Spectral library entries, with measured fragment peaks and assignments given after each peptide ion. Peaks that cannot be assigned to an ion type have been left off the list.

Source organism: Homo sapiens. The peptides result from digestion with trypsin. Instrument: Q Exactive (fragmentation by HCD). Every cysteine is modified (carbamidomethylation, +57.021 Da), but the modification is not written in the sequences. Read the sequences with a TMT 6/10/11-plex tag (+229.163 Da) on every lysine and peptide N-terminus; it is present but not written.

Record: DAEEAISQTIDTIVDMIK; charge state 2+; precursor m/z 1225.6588
215.139, int 7 = int TI
216.098, int 6 = int SQ
230.170, int 80 = whole tag
312.155, int 6 = int TID-H2O
330.166, int 6 = int TID
345.197, int 56 = b1
376.275, int 88 = y1
388.239, int 17 = a2
416.234, int 25 = b2
489.359, int 29 = y2
517.282, int 18 = a3
545.277, int 48 = b3
620.400, int 67 = y3
646.324, int 20 = a4
674.319, int 84 = b4
717.361, int 14 = a5
735.426, int 23 = y4
745.355, int 100 = b5
830.444, int 11 = a6
834.494, int 18 = y5
858.440, int 47 = b6
927.460, int 8 = b7-H2O
945.472, int 14 = b7
947.576, int 6 = y6
1048.626, int 14 = y7
1055.521, int 7 = b8-H2O
1073.529, int 8 = b8
1163.654, int 8 = y8
1174.574, int 6 = b9
1402.689, int 7 = b11
1592.875, int 8 = y12
Conf.: 0.99

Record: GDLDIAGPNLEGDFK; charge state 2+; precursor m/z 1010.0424
120.081, int 17 = imm F
155.082, int 4 = int GP
212.103, int 4 = int PN
230.170, int 77 = whole tag
287.191, int 10 = b1
376.276, int 26 = y1
402.218, int 43 = b2
487.308, int 5 = a3
515.303, int 9 = b3
523.344, int 49 = y2
630.329, int 100 = b4
695.391, int 15 = y4
715.416, int 5 = a5
743.413, int 19 = b5
814.451, int 16 = b6
824.435, int 6 = y5
871.472, int 8 = b7
1148.617, int 6 = y8
1205.636, int 10 = y9
1276.670, int 7 = y10
Conf.: 0.99

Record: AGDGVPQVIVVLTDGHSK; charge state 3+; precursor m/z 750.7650
110.072, int 26 = imm H
185.165, int 8 = int VI-CO
213.160, int 9 = int VI
226.118, int 59 = int PQ
230.170, int 59 = whole tag
325.187, int 25 = int VPQ
376.275, int 38 = y1
386.711, int 6 = y5^2+
438.271, int 6 = int PQVI
463.307, int 28 = y2
473.257, int 12 = b3
530.277, int 14 = b4
600.367, int 8 = y3
601.350, int 20 = a5
629.345, int 100 = b5
657.387, int 27 = y4
772.414, int 18 = y5
854.456, int 34 = b7
873.462, int 15 = y6
953.524, int 20 = b8
986.547, int 7 = y7
Conf.: 0.99

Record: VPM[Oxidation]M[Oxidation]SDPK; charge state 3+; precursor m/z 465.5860
230.170, int 80 = whole tag
237.168, int 21 = y2^2+
245.095, int 6 = int PM[Oxidation]
301.243, int 23 = a1
329.238, int 93 = b1
376.275, int 48 = y1
426.291, int 5 = b2
473.328, int 100 = y2
509.328, int 14 = b3-CH4SO
573.326, int 26 = b3
Conf.: 0.98